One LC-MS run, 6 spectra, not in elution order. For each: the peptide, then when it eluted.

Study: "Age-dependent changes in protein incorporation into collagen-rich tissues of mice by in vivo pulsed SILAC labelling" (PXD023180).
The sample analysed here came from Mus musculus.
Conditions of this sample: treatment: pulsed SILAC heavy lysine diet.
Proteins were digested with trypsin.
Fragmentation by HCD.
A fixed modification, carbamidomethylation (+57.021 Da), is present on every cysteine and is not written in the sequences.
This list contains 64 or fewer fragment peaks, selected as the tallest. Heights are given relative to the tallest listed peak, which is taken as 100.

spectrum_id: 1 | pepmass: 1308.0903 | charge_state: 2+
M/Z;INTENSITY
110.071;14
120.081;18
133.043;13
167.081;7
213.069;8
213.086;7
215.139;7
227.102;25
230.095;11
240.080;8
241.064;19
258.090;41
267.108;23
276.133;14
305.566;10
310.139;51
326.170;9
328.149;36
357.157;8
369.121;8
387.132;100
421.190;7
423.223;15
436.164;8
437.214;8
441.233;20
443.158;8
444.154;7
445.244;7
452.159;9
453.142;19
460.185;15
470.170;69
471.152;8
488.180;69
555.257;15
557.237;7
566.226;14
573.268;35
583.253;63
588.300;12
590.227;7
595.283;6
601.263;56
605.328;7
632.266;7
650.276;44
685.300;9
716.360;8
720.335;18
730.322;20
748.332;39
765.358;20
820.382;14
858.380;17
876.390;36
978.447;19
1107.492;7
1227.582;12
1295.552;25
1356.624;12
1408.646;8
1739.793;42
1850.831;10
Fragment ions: b3 (387.13), b4-H2O (470.17), b4 (488.18), b5-H2O (583.25), b5 (601.26), internal-PET-H2O (310.14), y5 (650.28), y16 (1739.79), b2 (258.09), b6 (748.33), internal-PET (328.15), b7 (876.39), a5 (573.27), internal-PE (227.10), y12 (1295.55), internal-HE (267.11), b6-H2O (730.32), internal-PETL (441.23), y9 (978.45), imm(F) (120.08), a6 (720.34), b7-H2O (858.38), a4 (460.19), internal-FQ (276.13), y7 (820.38), imm(H) (110.07), a1 (133.04), internal-PETLF (588.30), a2 (230.10), y17-NH3 (1850.83), internal-PETLFQ (716.36), internal-GIHE (437.21), y13 (1408.65), b2-H2O (240.08), b3-H2O (369.12), internal-PSFI (445.24), y10 (1107.49), y5-H2O (632.27), internal-TL (215.14)
Ranked matches:
#1 CPETLFQPSFIGMESAGIHETTY, 0.99
Recorded at 63.5 min

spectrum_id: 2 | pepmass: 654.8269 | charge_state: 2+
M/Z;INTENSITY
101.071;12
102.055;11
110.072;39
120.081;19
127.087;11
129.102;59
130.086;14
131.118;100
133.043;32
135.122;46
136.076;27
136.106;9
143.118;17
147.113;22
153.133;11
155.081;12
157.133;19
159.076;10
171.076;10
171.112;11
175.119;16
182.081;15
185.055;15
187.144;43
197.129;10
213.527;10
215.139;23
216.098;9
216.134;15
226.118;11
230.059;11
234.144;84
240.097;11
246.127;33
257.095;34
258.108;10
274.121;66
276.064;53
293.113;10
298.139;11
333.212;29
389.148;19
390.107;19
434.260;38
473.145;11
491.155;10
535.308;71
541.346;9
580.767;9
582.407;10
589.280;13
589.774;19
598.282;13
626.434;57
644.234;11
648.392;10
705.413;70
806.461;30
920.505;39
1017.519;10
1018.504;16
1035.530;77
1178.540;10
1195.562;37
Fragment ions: y2 (234.14), y10 (1035.53), y5 (535.31), y7 (705.41), b2 (274.12), y1-H2O (129.10), internal-CD (276.06), internal-IT-CO (187.14), y9 (920.51), y4 (434.26), y11 (1195.56), a2 (246.13), imm(C(cam)) (133.04), y8 (806.46), y3 (333.21), internal-IT (215.14), y1 (147.11), internal-CDN (390.11), y11-NH3++ (589.77), b3 (389.15), internal-GI-CO (143.12), y10-NH3 (1018.50), y2-H2O (216.13), y1-NH3 (130.09), y11++ (598.28), y11-H2O++ (589.28), internal-GI (171.11), b6-NH3 (644.23), y10-H2O (1017.52), y6 (648.39), internal-IT-H2O (197.13), internal-TG (159.08), internal-CDNT (491.16), y11-NH3 (1178.54), internal-NT (216.10)
Ranked matches:
#1 ICDNTGITTVSK, 0.99
Recorded at 31.4 min

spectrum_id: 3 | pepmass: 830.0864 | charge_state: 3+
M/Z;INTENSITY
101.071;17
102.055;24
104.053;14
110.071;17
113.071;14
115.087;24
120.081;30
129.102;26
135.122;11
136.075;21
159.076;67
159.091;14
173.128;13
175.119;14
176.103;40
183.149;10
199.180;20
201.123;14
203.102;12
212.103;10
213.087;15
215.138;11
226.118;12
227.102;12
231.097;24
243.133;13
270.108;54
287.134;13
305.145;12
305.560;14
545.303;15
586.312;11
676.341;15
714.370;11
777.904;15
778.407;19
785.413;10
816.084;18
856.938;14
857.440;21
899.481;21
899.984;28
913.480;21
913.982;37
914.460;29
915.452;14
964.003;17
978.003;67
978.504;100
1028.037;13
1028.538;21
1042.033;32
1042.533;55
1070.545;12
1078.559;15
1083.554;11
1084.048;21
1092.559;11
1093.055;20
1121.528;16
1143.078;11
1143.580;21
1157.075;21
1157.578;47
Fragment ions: b17++ isotope (978.50), y1-NH3 (159.08), b17++ (978.00), b18++ isotope (1042.53), y20-H2O++ (1157.58), y1 (176.10), b16++ isotope (913.98), b18++ (1042.03), imm(E) (102.06), b19-NH3++ (1084.05), b16++ (913.48), b20++ (1157.08), b15++ isotope (857.44), b19++ isotope (1093.06), b13++ isotope (778.41), imm(Q) (101.07), b13++ (777.90), imm(M) (104.05), b15++ (856.94), y2-H2O (287.13), y2 (305.15), b6 (714.37), b5 (586.31), b19-H2O++ (1083.55), b19++ (1092.56), b7 (785.41)
Ranked matches:
#1 RANLMQAEIEELRASLEQTER(cit), 0.90
Recorded at 60.4 min

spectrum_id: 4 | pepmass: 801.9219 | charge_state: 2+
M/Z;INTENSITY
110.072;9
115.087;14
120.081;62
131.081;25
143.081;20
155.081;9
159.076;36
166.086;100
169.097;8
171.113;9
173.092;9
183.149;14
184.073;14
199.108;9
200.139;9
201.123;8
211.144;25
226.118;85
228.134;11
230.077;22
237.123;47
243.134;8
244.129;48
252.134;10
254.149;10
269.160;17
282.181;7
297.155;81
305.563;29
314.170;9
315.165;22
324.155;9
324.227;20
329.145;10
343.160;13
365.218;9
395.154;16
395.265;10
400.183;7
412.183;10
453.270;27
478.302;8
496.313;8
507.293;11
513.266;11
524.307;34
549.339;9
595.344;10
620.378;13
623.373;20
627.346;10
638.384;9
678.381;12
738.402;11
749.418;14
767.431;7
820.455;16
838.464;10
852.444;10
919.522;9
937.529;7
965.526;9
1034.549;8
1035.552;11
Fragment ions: y1 (166.09), b3-H2O (226.12), b4-H2O (297.16), imm(F) (120.08), b3 (244.13), y2 (237.12), internal-SA (159.08), internal-PLLEA (524.31), internal-PLLE (453.27), internal-PL (211.14), internal-SA-CO (131.08), internal-DN (230.08), b4 (315.17), internal-PLLEAV (623.37), internal-PLL (324.23), b2 (143.08), b9-H2O (820.46), b8-H2O (749.42), a2 (115.09), internal-PL-CO (183.15), b7-H2O (620.38), internal-DNL (343.16), internal-NL (228.13), b6-H2O (507.29), internal-VDN (329.15), b9 (838.46), internal-APLL (395.27), y3 (324.16), internal-AV (171.11), b10-H2O (919.52), internal-AT-H2O (155.08), internal-AT (173.09), internal-NL-CO (200.14), b7 (638.38), internal-LEA (314.17), b11-H2O (1034.55), internal-LS (201.12), internal-AP (169.10), internal-LE (243.13), internal-APL (282.18), b10 (937.53), b8 (767.43), internal-AVDN (400.18)
Ranked matches:
#1 AATAPLLEAVDNLSAF, 0.99
Recorded at 78.7 min

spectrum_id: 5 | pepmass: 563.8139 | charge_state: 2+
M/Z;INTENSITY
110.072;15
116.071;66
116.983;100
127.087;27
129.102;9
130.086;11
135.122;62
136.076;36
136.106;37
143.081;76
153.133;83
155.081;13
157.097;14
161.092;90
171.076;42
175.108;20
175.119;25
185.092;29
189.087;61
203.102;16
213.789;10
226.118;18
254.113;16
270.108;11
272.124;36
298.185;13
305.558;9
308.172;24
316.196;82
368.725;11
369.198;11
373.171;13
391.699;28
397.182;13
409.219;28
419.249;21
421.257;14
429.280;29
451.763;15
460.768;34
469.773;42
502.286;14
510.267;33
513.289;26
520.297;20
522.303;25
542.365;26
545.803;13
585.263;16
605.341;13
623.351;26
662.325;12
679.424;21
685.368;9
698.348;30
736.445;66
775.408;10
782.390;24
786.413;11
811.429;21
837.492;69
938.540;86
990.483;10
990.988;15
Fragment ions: a2 (161.09), y8 (938.54), y1 (153.13), y2 (316.20), y7 (837.49), y6 (736.45), y1-H2O (135.12), b2 (189.09), b2-H2O (171.08), y8++ (469.77), y1-NH3 (136.11), imm(Y) (136.08), b3-H2O (272.12), y8-H2O++ (460.77), b7 (698.35), y3 (429.28), internal-TT-H2O (185.09), internal-TGHL (409.22), y4 (542.37), internal-GHL (308.17), y7++ (419.25), b8 (811.43), y5 (679.42), internal-TT-CO (175.11), y9++ (520.30), internal-TT (203.10), b6 (585.26), imm(H) (110.07), internal-GHLI (421.26), y2-H2O (298.19), internal-TTGH (397.18), b4-H2O (373.17), y6++ (368.73)
Ranked matches:
#1 STTTGHLIYK(+6), 0.99
Recorded at 27.2 min

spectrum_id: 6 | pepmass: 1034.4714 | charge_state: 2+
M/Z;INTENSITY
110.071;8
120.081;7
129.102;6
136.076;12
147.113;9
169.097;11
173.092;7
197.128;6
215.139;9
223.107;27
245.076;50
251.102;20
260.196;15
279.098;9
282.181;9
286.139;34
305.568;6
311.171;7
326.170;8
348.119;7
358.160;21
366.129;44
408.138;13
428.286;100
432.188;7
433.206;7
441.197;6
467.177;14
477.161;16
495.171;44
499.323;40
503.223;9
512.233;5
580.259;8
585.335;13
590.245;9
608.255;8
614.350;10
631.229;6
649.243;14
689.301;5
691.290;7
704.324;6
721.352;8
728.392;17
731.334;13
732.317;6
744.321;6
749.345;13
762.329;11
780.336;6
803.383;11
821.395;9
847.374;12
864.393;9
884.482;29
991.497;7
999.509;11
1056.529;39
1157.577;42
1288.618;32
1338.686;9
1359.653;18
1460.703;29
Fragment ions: y4 (428.29), internal-DE (245.08), b4 (495.17), b3 (366.13), y12 (1157.58), y5 (499.32), y11 (1056.53), y13 (1288.62), y15 (1460.70), y9 (884.48), a2 (223.11), internal-DEI (358.16), b2 (251.10), y14 (1359.65), y7 (728.39), b4-H2O (477.16), y2 (260.20), a4 (467.18), internal-YDE (408.14), imm(Y) (136.08), internal-AP (169.10), b7-H2O (762.33), y10 (999.51), y6 (614.35), internal-YD (279.10), b5-H2O (590.25), y1 (147.11), internal-IT (215.14), internal-PAL (282.18), a5 (580.26), b5 (608.26), internal-TA (173.09), b3-H2O (348.12), b6-H2O (691.29), y1-H2O (129.10), internal-IT-H2O (197.13), b7 (780.34)
Ranked matches:
#1 SYDEITAMTGDGVNDAPALK, 0.90
Recorded at 51.7 min